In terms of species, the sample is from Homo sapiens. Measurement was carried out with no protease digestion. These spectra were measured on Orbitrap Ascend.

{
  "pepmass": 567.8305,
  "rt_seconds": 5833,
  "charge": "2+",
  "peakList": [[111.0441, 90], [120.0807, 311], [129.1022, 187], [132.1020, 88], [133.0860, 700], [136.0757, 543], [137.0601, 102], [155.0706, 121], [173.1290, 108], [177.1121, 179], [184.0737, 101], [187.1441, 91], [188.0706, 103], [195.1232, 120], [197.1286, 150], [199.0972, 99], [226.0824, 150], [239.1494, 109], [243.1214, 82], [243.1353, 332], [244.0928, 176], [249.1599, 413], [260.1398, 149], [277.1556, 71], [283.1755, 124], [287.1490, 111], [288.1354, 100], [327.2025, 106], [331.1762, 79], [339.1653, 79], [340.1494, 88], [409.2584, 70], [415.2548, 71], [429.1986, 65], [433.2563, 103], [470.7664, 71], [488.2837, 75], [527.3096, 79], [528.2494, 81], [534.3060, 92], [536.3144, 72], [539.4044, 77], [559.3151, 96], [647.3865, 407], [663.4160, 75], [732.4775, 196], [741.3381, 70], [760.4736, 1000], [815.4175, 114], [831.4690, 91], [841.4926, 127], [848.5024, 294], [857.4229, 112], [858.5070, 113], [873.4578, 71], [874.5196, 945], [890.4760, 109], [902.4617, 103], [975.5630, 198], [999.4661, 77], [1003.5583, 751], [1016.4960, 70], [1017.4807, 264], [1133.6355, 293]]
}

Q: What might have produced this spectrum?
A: YLRTLINEL
Probability: 99%

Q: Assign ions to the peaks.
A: 132.1020: y1, 136.0757: immonium Y, 226.0824: int. NE-H2O, 243.1353: y2-H2O, 244.0928: int. NE, 249.1599: a2, 277.1556: b2, 433.2563: b3, 534.3060: b4, 559.3151: precursor-NH3++, 647.3865: b5, 732.4775: a6, 760.4736: b6, 858.5070: y7, 874.5196: b7, 975.5630: a8, 1003.5583: b8

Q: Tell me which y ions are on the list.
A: y1 and y7.

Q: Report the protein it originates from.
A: Cytoplasmic dynein 1 heavy chain 1 (DYNC1H1, Q14204), residues 4447 to 4455.

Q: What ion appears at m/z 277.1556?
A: Peak at m/z 277.1556, assigned b2: the first 2 residues (YL), charge 1+.